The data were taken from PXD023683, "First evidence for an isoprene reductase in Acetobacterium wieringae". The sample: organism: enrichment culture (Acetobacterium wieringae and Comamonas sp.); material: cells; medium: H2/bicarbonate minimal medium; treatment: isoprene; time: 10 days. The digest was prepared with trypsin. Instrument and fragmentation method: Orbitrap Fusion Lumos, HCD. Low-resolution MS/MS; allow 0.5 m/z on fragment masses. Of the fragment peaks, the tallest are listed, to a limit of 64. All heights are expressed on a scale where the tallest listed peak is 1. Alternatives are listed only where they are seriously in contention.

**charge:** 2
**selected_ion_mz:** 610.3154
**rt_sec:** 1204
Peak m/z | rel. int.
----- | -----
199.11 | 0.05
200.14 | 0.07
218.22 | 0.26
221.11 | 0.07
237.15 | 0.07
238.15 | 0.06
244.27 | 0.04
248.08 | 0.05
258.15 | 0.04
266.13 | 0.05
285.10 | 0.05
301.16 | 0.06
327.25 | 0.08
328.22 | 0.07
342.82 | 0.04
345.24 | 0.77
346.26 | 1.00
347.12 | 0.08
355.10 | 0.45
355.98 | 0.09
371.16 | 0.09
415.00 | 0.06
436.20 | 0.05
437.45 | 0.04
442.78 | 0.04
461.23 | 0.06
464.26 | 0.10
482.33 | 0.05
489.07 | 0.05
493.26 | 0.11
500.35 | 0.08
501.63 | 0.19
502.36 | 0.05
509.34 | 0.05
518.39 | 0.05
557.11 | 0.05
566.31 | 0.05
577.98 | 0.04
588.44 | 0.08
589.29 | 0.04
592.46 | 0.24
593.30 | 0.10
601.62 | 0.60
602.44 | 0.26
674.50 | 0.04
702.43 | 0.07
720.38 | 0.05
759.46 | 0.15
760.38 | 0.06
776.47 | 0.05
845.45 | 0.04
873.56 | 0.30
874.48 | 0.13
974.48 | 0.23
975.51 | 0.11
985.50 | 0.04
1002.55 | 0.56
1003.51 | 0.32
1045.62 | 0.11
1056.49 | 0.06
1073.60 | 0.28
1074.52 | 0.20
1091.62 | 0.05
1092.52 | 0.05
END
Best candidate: RITETTGNEAK - 0.99
Modified residues: none
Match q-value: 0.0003
Residues the ladder does not order: R1-T3
Fragment assignments:
218.22	y2
461.23	y4
518.39	y5
720.38	y7
371.16	b3
759.46	b7
873.56	b8
1002.55	b9
1073.60	b10
200.14	y2-H2O
482.33	b4-H2O
985.50	b9-NH3
1056.49	b10-NH3
1045.62	y10-H2O or a10
601.62	prec-H2O++
760.38	b7 isotope
874.48	b8 isotope
1003.51	b9 isotope
1074.52	b10 isotope